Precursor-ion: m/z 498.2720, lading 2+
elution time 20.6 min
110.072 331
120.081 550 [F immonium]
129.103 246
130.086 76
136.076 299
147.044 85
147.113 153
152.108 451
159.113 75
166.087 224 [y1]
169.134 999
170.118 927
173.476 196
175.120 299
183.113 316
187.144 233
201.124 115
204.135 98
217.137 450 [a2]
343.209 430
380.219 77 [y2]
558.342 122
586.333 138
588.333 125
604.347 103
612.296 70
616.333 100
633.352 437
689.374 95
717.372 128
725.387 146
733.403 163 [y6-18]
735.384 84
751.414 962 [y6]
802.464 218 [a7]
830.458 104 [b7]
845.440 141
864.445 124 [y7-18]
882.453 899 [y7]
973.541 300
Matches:
  LMGRGTK[hydroxyisobutyryl]F: good
PTMs: hydroxyisobutyrylation on K7 | Formula: C44H74N12O12S | Monoisotopic mass: 994.5270 Da | Source protein: Myelin proteolipid protein (Plp1, P60202) | Location: 270-277 | Organism: Mus musculus | Precursor neutral mass: 994.529 Da | Residues the ladder does not order: G3-T6

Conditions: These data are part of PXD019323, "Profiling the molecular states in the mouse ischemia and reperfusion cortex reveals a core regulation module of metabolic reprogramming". Organism of origin: Mus musculus. Protein cleavage by trypsin. Peptides were fragmented with HCD and the spectra were recorded on Q Exactive Plus.